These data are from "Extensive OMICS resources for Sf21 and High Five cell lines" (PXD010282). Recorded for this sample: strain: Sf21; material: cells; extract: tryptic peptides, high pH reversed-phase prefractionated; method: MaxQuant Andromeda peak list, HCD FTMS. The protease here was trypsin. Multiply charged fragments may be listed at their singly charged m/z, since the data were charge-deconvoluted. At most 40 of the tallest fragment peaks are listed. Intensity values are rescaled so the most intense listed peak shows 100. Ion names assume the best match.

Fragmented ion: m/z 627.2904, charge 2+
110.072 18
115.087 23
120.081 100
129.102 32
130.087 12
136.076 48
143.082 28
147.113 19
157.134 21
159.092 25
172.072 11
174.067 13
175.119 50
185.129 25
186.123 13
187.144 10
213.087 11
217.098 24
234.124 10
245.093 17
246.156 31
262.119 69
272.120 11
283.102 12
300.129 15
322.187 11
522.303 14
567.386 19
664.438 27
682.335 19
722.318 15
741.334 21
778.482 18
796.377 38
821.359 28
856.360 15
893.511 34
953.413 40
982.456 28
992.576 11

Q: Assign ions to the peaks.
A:
a2 115.087
immonium F 120.081
b2 143.082
immonium W 159.092
y1 175.119
y2 322.187
y4 522.303
y5 682.335
y6 796.377
y7 982.456

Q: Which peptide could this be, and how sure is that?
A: AAEWNC[Carbamidomethyl]SIFR - 99%

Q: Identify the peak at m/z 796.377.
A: m/z 796.377 is y6: the last 6 residues (NCSIFR), charge 1+.

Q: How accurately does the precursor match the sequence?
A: Computed m/z 627.2902, giving +0.3 ppm error.